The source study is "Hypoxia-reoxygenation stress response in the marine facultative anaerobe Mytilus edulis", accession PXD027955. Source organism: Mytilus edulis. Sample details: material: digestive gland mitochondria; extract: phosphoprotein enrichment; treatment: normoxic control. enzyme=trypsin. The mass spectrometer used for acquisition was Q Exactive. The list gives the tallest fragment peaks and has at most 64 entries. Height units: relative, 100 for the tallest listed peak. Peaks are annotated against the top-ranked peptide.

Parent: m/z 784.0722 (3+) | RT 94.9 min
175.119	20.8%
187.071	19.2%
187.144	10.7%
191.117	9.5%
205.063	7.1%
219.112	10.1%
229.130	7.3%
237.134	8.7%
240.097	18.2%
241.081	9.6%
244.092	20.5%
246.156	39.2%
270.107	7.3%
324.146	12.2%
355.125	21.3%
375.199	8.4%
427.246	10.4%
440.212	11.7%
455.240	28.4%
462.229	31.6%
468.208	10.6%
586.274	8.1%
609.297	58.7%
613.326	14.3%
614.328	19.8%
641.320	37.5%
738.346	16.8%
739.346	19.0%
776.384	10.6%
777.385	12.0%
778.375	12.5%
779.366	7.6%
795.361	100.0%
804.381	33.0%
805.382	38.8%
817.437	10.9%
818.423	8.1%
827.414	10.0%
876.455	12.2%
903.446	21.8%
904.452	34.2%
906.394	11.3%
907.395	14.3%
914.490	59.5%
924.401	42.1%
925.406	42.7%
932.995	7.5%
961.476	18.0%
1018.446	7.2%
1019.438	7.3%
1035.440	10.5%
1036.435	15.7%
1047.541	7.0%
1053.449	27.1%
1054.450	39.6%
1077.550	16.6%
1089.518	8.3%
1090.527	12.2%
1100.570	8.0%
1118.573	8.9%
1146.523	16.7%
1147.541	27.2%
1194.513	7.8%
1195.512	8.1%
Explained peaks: b2-H2O = 240.097, b2-NH3 = 241.081, b3-H2O = 355.125, b4-H2O = 468.208, y7 = 817.437, y15²⁺ = 876.455, y8 = 914.490, y16²⁺ = 932.995, y9 = 1077.550, b10-H2O = 1118.573
Possible peptides:
#1 EQDIIVHTLSHYPELNNSIK 90%
PTMs: none
Molecular formula: C104H164N28O34
Precursor mass error: -0.7 ppm
Explained intensity: 14%
Bonds covered: 5 of 19
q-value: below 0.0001
Measured neutral mass: 2349.195 Da
Probably mixed in: AFVHWYVGEGM[Oxidation]EEGEFSEAR, charge 3, m/z 782.68; its peaks: y1 = 175.119, b2 = 219.112, y2 = 246.156, y3 = 375.199, b4 = 455.240, y4 = 462.229, y5 = 609.297, b5 = 641.320, y7 = 795.361, b6 = 804.381, b7 = 903.446, y8 = 924.401, y9 = 1053.449, b9 = 1089.518